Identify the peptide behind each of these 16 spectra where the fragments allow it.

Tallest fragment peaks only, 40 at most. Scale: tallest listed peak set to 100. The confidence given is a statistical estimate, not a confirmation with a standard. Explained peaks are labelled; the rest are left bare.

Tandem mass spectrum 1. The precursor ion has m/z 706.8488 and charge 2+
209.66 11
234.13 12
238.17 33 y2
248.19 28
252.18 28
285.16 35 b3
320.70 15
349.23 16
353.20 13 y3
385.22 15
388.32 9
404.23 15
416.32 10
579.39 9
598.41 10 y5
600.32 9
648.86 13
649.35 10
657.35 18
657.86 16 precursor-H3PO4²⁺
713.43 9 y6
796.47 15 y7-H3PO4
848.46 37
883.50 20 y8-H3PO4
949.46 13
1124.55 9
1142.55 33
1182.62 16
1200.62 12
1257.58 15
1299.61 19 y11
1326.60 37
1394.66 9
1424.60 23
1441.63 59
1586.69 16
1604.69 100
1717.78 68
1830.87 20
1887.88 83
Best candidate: IGNFST(ph)DIK(+4)DSK(+4), 75% / IGNFS(ph)TDIK(+4)DSK(+4), 25%
Taxon: Homo sapiens; Neutral mass: 1411.683 Da

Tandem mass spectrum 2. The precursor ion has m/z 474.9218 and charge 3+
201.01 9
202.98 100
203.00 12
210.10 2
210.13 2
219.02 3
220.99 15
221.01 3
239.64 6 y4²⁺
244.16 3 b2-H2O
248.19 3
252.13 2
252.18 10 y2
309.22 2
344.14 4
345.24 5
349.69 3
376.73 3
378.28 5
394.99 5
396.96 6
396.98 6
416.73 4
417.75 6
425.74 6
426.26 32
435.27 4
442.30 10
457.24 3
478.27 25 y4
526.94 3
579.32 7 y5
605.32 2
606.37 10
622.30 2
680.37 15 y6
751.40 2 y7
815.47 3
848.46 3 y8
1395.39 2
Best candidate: K(+4)EK(+4)T(ph)PATTPEAR(+6), 99%
Formula: C50[13C]6H90[2H]8N17O23P; Calculated mass: 1421.7463 Da; Taxon: Homo sapiens; Neutral mass: 1421.744 Da

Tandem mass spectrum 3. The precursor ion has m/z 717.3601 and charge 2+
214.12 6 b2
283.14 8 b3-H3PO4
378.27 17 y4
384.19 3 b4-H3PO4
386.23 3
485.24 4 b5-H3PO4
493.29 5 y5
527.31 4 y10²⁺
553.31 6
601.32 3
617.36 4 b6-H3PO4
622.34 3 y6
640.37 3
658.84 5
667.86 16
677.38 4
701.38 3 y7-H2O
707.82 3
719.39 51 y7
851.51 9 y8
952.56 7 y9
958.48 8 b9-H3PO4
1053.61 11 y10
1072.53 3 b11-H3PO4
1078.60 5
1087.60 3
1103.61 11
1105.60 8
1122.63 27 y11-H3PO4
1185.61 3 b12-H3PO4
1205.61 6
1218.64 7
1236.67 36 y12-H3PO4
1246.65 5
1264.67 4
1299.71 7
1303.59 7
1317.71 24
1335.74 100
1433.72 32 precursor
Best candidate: VNS(ph)TTK(+4)PEDGGLK(+4), 98%
Formula: C56H89[2H]8N16O25P; Calculated mass: 1432.7051 Da; Taxon: Homo sapiens; Neutral mass: 1432.706 Da

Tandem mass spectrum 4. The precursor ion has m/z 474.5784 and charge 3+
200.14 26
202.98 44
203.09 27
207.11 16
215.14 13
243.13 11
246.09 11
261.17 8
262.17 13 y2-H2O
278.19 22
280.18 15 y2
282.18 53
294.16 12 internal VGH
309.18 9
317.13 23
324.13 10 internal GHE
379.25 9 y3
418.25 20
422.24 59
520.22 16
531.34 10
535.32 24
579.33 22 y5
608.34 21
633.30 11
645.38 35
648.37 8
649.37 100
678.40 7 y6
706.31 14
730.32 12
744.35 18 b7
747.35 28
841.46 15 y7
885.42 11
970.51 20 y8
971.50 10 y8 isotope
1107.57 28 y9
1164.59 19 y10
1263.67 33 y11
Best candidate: SAVGHEYVAEVEK(+4), 99%
Formula: C62H92[2H]4N16O22; Calculated mass: 1420.7136 Da; Taxon: Homo sapiens; Neutral mass: 1420.713 Da

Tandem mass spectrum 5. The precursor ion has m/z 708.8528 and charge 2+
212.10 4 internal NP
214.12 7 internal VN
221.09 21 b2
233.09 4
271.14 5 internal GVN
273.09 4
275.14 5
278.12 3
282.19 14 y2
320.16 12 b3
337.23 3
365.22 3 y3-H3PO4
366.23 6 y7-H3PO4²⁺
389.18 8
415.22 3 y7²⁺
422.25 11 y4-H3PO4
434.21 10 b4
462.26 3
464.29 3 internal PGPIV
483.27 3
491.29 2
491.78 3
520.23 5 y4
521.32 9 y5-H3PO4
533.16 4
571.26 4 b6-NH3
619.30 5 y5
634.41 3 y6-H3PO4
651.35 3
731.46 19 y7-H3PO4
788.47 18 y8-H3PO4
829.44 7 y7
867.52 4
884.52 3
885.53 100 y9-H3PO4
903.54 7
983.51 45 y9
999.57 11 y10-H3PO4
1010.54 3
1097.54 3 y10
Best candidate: YGVNPGPIVGT(ph)TR(+6), 75% / YGVNPGPIVGTT(ph)R(+6), 25%
Taxon: Homo sapiens; Neutral mass: 1415.691 Da

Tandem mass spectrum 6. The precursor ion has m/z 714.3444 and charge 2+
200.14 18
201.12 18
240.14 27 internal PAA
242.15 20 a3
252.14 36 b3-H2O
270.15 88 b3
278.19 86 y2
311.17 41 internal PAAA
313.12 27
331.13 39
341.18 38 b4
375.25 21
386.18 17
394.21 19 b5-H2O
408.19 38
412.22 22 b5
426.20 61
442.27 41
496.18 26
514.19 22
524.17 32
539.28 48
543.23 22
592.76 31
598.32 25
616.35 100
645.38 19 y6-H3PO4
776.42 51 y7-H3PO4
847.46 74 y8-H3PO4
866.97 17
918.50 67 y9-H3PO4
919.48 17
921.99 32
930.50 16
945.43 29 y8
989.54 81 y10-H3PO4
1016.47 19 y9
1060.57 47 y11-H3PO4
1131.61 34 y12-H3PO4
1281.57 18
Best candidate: TPAAAAAMNLAS(ph)PR(+6), 99%
Formula: C50[13C]6H97N18O21PS; Calculated mass: 1426.6735 Da; Taxon: Homo sapiens; Neutral mass: 1426.674 Da

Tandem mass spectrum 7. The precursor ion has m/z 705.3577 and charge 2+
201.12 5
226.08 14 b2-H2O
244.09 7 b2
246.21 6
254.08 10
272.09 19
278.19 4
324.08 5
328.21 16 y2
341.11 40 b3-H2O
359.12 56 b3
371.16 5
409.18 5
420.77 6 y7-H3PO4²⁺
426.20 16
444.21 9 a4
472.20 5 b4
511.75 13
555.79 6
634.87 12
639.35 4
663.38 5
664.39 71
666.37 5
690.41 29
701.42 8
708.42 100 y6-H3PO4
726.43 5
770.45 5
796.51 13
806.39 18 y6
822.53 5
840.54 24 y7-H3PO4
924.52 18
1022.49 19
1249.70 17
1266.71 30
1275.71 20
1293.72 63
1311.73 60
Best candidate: ENDIK(+4)PLTS(ph)FR(+6), 70% / ENDIK(+4)PLT(ph)SFR(+6), 30%
Taxon: Homo sapiens; Neutral mass: 1408.701 Da

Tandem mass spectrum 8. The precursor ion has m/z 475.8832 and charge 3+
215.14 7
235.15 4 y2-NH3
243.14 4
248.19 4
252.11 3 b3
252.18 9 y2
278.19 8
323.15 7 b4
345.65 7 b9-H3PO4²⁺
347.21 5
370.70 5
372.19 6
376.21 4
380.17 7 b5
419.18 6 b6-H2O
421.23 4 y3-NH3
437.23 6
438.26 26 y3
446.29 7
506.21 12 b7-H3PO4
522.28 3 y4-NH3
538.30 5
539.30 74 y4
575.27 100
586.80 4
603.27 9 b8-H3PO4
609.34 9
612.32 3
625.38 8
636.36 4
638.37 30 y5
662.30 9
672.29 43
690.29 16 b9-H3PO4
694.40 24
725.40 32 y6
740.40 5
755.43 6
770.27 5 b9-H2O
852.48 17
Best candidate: HGGAGGS(ph)PSVTWAR(+6), 99%
Formula: C51[13C]6H87N20O21P; Calculated mass: 1424.6294 Da; Taxon: Homo sapiens; Neutral mass: 1424.628 Da

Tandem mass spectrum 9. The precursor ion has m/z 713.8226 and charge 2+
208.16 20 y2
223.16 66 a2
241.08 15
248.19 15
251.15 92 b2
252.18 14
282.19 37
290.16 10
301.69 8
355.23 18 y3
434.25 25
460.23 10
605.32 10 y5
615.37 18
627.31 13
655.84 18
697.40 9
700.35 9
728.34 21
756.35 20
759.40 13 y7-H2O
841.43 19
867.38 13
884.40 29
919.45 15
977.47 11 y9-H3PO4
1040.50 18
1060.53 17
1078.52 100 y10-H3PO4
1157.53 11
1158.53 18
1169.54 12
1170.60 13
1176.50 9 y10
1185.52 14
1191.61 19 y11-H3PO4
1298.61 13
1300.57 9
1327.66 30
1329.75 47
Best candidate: HLTS(ph)MATSYFGK(+4), 65% / HLTSMAT(ph)SYFGK(+4), 25% / HLT(ph)SMATSYFGK(+4), 5%
Neutral mass: 1425.631 Da

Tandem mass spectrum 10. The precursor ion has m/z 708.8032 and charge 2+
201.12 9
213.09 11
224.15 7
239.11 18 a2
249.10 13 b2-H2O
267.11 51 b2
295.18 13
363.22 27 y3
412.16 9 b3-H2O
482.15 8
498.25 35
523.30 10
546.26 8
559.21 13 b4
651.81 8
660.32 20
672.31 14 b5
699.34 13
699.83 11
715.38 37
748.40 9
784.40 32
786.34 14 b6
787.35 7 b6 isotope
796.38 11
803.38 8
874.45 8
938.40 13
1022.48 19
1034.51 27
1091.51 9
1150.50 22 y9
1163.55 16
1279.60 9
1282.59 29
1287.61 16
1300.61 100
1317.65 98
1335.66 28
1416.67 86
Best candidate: HEYELNST(ph)PDK(+4), 50% / HEYELNS(ph)TPDK(+4), 45%
Taxon: Homo sapiens; Neutral mass: 1415.592 Da

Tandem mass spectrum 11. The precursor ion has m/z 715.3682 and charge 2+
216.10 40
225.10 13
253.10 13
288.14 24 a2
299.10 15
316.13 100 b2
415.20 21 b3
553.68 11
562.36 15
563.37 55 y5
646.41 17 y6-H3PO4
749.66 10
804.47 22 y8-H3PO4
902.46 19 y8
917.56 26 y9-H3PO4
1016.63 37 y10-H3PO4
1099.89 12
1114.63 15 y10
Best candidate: WEVLSAT(ph)PTTIK(+4), 65% / WEVLS(ph)ATPTTIK(+4), 25%
Taxon: Homo sapiens; Neutral mass: 1428.722 Da

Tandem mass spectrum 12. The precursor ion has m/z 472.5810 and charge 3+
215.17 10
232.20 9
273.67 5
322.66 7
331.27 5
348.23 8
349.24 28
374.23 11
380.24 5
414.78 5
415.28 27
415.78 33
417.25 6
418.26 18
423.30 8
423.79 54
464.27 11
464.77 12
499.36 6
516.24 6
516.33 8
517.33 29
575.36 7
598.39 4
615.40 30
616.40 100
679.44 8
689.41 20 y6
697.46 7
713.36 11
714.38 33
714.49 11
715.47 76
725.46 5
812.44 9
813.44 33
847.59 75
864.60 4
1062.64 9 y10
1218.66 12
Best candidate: SS(ph)VGPSK(+4)PVSQPR(+6), 25% / S(ph)SVGPSK(+4)PVSQPR(+6), 25% / GKGAAGGSWQQRGR, 15% / SSVGPS(ph)K(+4)PVSQPR(+6), 5%
Neutral mass: 1414.721 Da

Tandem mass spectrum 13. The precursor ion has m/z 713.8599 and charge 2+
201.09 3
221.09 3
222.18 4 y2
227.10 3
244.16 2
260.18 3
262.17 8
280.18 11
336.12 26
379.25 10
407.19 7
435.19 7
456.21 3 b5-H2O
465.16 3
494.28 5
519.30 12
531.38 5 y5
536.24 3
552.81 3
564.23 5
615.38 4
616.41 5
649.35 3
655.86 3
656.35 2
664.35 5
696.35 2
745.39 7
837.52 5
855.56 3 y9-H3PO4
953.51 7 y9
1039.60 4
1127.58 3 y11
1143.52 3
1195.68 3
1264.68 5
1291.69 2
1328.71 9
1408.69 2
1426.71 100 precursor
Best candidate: TPTSSPASS(ph)PLVAK(+4), 65% / TPTSSPAS(ph)SPLVAK(+4), 20%
Taxon: Homo sapiens; Neutral mass: 1425.705 Da

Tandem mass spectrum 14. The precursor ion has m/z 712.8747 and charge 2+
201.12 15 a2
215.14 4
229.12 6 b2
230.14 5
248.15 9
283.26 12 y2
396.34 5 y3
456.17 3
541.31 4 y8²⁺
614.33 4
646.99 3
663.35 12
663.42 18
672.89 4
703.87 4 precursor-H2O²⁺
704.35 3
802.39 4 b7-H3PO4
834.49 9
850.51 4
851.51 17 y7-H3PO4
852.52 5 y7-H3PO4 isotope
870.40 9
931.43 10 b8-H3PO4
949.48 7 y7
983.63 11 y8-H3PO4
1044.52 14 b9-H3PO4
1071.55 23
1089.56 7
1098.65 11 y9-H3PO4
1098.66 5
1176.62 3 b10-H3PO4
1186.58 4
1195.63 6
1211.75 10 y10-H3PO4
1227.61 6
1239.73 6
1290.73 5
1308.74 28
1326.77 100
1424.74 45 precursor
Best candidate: DLDK(+4)S(ph)QEEIK(+4)K(+4), 99%
Formula: C56H86[2H]12N15O25P; Calculated mass: 1423.7349 Da; Taxon: Homo sapiens; Neutral mass: 1423.735 Da

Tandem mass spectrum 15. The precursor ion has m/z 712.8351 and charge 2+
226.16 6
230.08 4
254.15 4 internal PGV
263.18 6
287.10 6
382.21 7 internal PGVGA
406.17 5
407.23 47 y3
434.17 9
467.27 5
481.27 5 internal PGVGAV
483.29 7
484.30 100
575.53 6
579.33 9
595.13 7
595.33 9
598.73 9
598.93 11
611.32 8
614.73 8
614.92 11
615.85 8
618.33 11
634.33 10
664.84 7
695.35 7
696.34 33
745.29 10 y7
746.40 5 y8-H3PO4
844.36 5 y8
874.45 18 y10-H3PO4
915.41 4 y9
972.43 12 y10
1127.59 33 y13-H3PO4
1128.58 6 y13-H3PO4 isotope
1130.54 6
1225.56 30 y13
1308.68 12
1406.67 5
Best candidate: QAPGVGAVGGGS(ph)PER(+6), 90%
Formula: C49[13C]6H92N19O23P; Calculated mass: 1423.6552 Da; Taxon: Homo sapiens; Neutral mass: 1423.656 Da

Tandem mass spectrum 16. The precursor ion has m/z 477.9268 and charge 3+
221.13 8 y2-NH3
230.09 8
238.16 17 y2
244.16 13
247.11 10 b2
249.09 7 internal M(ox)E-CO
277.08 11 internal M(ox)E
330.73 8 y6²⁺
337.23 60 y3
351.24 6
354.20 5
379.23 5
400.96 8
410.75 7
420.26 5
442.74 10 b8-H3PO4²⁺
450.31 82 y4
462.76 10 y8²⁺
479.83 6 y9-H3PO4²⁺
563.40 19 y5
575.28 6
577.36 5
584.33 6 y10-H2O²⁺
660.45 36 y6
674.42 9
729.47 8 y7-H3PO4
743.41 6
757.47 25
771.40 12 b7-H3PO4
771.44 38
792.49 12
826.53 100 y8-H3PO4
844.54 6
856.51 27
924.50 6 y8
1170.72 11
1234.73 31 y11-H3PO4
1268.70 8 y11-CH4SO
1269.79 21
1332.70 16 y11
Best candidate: VM(ox)EK(+4)PS(ph)PLLVGR(+6), 99%
Formula: C53[13C]6H101[2H]4N16O20PS; Calculated mass: 1430.7602 Da; Neutral mass: 1430.759 Da

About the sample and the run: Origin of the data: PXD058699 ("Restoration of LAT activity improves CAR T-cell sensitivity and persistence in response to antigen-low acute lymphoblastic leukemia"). The sample comes from Homo sapiens. Enzyme: trypsin. The mass spectrometer was Q Exactive HF-X. The software merged each recognised isotope cluster into one peak at charge 1.